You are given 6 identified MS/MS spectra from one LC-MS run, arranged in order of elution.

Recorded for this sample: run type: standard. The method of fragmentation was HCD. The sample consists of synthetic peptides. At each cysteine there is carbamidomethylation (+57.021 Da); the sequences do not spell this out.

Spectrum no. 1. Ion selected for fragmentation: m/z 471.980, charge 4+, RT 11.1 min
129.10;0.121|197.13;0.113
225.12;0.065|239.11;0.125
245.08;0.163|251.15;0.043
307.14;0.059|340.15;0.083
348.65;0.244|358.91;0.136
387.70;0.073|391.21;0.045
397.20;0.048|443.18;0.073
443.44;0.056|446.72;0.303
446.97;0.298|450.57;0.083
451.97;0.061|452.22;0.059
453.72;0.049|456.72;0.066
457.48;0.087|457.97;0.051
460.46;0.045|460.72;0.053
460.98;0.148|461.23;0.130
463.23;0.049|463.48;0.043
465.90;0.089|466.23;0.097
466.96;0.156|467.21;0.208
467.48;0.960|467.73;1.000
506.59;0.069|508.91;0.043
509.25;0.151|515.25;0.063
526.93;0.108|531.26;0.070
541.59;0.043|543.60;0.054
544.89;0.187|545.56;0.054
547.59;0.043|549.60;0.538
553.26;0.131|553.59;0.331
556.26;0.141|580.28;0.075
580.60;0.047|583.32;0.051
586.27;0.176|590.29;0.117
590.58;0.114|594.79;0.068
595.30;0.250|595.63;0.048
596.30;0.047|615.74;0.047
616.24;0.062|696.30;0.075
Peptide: THERIHTGEKPYECK (0.98)
Matched intensity: 53% | Backbone bonds with an ion: 8 of 14
Fragment ions: 307.14 y2 +CK, 696.30 y5 +PYE, 348.65 y5^2, 556.26 y9^2, 506.59 y12^3 +RIH, 549.60 y13^3 +E, 446.72 y14^4 +H, 239.11 b2 +TH, 387.70 b6^2, 531.26 b9^2 +TGE, 595.30 b10^2 +K, 397.20 b10^3, 526.93 b13^3 +PYE, 580.28 b14^3 +C, 129.10 y1-H2O, 467.48 parent-H2O^4, 467.73 parent-NH3^4, 251.15 int. IH, 446.97 y14^4 isotope

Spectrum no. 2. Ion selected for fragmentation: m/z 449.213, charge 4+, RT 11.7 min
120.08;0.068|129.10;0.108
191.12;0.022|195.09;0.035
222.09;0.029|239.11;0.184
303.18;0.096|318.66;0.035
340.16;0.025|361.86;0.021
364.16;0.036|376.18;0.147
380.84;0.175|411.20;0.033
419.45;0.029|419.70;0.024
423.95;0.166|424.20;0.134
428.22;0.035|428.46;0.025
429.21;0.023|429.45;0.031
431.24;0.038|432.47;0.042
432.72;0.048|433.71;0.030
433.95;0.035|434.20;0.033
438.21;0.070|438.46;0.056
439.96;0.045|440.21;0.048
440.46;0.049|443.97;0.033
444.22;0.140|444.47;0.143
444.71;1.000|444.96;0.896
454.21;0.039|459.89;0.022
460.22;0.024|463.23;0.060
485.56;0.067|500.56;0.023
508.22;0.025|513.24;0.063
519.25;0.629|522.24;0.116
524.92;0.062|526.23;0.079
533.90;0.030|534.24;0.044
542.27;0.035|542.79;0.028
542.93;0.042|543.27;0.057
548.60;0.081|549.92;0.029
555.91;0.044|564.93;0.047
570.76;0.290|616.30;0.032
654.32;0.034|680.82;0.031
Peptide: THTGEKPYECKVCGK (0.99)
Matched intensity: 68% | Backbone bonds with an ion: 9 of 14
Fragment ions: 364.16 y3 +CGK, 463.23 y4 +V, 570.76 y9^2, 380.84 y9^3, 485.56 y12^3 +GEK, 519.25 y13^3 +T, 564.93 y14^3 +H, 423.95 y14^4, 239.11 b2 +TH, 340.16 b3 +T, 526.23 b5 +GE, 654.32 b6 +K, 522.24 b9^2 +PYE, 549.92 b14^3, 129.10 y1-H2O, 508.22 b5-H2O, 318.66 b6-H2O^2, 513.24 b9-H2O^2, 444.71 parent-H2O^4, 444.96 parent-NH3^4, 424.20 y14^4 isotope

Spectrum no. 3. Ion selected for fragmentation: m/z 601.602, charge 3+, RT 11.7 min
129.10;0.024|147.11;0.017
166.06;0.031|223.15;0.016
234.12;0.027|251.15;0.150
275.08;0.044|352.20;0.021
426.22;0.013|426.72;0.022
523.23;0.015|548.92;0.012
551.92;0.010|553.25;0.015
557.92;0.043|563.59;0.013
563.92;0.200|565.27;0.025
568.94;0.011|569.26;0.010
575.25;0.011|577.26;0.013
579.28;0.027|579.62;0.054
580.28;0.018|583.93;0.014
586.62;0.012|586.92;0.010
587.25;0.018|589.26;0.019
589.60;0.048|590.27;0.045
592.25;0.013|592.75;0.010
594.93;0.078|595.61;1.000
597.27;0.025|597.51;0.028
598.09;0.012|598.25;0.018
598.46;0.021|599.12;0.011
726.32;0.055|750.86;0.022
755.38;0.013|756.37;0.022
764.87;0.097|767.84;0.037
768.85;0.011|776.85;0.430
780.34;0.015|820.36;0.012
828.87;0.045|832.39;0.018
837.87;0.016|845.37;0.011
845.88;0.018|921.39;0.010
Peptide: IHTGEKPYDCTHCGK (0.90)
Matched intensity: 44% | Backbone bonds with an ion: 4 of 14
Fragment ions: 147.11 y1 +K, 726.32 y12^2, 845.37 y14^2 +HT, 251.15 b2 +IH, 352.20 b3 +T, 129.10 y1-H2O, 767.84 y13-H2O^2, 592.25 b10-H2O^2, 592.75 b10-NH3^2, 223.15 a2, 595.61 parent-H2O^3

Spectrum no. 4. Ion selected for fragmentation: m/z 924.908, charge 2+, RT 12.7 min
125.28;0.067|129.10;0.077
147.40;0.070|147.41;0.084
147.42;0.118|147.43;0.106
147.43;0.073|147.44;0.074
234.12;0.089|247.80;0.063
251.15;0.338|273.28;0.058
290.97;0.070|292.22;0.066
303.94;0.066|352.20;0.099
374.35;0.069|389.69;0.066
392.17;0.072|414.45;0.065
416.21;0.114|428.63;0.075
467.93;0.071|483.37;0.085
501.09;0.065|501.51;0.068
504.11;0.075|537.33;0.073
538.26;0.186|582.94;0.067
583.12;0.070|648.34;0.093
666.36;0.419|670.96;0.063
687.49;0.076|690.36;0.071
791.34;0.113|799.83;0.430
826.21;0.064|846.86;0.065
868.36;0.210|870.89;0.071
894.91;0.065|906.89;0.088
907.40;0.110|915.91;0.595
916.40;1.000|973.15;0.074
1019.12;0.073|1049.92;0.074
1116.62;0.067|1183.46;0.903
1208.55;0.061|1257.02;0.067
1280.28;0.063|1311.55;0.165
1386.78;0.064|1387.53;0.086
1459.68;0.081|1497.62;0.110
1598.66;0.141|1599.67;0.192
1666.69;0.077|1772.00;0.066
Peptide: IHTGEKPYECNQCGR (0.90)
Matched intensity: 59% | Backbone bonds with an ion: 6 of 14
Fragment ions: 392.17 y3 +CGR, 1183.46 y9, 1311.55 y10 +K, 1497.62 y12 +GE, 1598.66 y13 +T, 799.83 y13^2, 868.36 y14^2 +H, 251.15 b2 +IH, 352.20 b3 +T, 538.26 b5 +GE, 666.36 b6 +K, 648.34 b6-H2O, 1599.67 b13-H2O, 915.91 parent-H2O^2, 916.40 parent-NH3^2, 416.21 int. TGEK

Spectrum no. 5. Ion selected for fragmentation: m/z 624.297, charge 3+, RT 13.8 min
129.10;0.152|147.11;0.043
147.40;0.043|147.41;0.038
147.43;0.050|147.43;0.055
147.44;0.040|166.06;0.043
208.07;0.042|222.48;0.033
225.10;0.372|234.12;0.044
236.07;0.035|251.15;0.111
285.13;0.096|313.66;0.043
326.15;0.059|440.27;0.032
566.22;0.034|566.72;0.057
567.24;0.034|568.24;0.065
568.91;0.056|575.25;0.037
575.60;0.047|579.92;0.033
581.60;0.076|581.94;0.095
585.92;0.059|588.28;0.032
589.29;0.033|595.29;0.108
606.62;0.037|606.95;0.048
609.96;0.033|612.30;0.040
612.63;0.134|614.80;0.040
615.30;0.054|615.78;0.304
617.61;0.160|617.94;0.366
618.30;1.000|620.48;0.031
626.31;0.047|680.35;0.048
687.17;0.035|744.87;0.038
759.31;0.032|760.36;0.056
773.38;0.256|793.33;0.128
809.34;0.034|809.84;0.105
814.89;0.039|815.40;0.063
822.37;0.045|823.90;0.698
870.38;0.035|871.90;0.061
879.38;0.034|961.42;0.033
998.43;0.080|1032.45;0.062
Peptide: SHTGEKPYECLEHRK (0.90)
Matched intensity: 46% | Backbone bonds with an ion: 7 of 14
Fragment ions: 147.11 y1 +K, 440.27 y3 +HR, 680.35 y10^2, 744.87 y11^2 +E, 773.38 y12^2 +G, 823.90 y13^2 +T, 595.29 y14^3 +H, 225.10 b2 +SH, 326.15 b3 +T, 129.10 y1-H2O, 814.89 y13-H2O^2, 618.30 parent-H2O^3, 815.40 y13-H2O^2 isotope

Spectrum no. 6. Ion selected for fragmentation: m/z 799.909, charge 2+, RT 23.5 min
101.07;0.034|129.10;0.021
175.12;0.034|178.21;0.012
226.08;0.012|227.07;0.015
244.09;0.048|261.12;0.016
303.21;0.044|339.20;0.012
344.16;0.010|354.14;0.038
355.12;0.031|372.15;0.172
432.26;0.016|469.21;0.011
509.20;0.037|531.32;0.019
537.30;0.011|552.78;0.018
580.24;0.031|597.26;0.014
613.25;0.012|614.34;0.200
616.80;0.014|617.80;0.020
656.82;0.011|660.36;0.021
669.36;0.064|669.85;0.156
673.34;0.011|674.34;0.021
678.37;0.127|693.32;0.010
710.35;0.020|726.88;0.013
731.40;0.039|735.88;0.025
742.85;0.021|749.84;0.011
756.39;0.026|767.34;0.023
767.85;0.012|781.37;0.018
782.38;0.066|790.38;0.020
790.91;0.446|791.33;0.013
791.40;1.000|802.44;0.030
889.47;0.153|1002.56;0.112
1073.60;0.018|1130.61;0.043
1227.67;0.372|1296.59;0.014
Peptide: QDQPGALSAAEVEKR (0.99)
Matched intensity: 90% | Backbone bonds with an ion: 14 of 14
Fragment ions: 175.12 y1 +R, 303.21 y2 +K, 432.26 y3 +E, 531.32 y4 +V, 660.36 y5 +E, 731.40 y6 +A, 802.44 y7 +A, 889.47 y8 +S, 1002.56 y9 +L, 1073.60 y10 +A, 537.30 y10^2, 1130.61 y11 +G, 1227.67 y12 +P, 614.34 y12^2, 678.37 y13^2 +Q, 735.88 y14^2 +D, 244.09 b2 +QD, 372.15 b3 +Q, 469.21 b4 +P, 597.26 b6 +GA, 710.35 b7 +L, 669.36 y13-H2O^2, 669.85 y13-NH3^2, 726.88 y14-H2O^2, 226.08 b2-H2O, 227.07 b2-NH3, 354.14 b3-H2O, 355.12 b3-NH3, 509.20 b5-NH3, 580.24 b6-NH3, 693.32 b7-NH3, 101.07 a1, 344.16 a3, 790.91 parent-H2O^2, 791.40 parent-NH3^2, 339.20 int. PGAL